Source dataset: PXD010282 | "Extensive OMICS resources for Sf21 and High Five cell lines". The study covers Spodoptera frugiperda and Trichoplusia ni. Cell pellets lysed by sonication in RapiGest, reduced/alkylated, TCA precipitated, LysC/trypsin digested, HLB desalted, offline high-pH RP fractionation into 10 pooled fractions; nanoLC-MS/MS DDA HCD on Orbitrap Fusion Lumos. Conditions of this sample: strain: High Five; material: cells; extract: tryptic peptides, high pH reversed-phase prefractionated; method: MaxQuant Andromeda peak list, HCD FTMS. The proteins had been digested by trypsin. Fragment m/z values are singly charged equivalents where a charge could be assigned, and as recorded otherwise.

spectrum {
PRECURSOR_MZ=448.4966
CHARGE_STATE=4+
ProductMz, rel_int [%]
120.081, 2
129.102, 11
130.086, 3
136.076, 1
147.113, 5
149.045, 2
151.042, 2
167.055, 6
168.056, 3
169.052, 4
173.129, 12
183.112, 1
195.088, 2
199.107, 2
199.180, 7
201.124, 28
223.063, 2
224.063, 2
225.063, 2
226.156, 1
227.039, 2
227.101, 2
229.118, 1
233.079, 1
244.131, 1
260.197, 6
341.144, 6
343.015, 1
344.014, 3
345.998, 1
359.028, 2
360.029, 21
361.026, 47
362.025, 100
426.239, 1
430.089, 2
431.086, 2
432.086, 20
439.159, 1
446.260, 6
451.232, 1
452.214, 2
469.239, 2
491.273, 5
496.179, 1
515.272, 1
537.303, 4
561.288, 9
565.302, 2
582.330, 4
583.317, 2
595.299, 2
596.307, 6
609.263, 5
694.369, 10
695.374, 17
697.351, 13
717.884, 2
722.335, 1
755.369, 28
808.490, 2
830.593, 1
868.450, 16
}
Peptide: DIKPENLLIGHN[Deamidated]GELK, firm, 99%
Elemental formula: C79H131N21O26; Backbone bonds with an ion: 10 of 15; Source protein: Aurora kinase (LOC113508823, A0A7E5X4Y6); Order taken from the database: D1-I2, P4-N6, G10-H11, G13-E14
Fragment ions: y1-H2O at 129.102, y1-NH3 at 130.086, y1 at 147.113, a2 at 201.124, b2 at 229.118, y2 at 260.197, internal PEN at 341.144, internal HN[Deamidated]GE at 439.159, y4 at 446.260, internal KPEN at 469.239, y9++ at 491.273, y5 at 561.288, b5-H2O at 565.302, b6 at 697.351, y13++ at 717.884, y7 at 755.369, y8 at 868.450